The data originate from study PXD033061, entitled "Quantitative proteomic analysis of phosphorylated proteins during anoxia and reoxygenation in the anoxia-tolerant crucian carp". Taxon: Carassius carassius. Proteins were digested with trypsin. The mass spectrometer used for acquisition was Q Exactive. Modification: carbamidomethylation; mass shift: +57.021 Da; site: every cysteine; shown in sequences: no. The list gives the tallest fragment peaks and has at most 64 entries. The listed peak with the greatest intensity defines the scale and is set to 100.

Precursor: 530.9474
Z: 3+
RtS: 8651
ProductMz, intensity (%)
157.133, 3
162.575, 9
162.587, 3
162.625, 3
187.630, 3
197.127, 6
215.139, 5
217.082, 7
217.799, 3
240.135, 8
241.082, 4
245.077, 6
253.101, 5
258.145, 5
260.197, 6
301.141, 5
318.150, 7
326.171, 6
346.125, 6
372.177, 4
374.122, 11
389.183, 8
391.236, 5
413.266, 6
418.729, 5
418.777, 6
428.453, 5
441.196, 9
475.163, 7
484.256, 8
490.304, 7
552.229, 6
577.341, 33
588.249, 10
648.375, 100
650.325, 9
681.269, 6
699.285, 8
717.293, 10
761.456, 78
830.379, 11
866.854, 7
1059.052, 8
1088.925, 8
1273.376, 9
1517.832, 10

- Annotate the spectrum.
  260.197 -> y2 +IK | 391.236 -> y3 +M | 490.304 -> y4 +V | 577.341 -> y5 +S | 648.375 -> y6 +A | 761.456 -> y7 +L | 588.249 -> b5 | 717.293 -> b6 +E | 830.379 -> b7 +I | 326.171 -> b3-H2O | 441.196 -> b4-H2O | 699.285 -> b6-H2O | 215.139 -> a2 | 217.082 -> internal TD | 240.135 -> internal ASV-H2O | 245.077 -> internal DE | 258.145 -> internal ASV | 318.150 -> internal SVM | 346.125 -> internal TDE | 372.177 -> internal EEI | 374.122 -> internal DEE | 389.183 -> internal ASVM

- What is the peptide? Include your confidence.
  {"ELTDEEILASVMIK": 0.99}

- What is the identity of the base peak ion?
  At m/z 648.375: y6, corresponding to the last 6 residues (ASVMIK), charge 1+.

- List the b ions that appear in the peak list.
  b5, b6 and b7.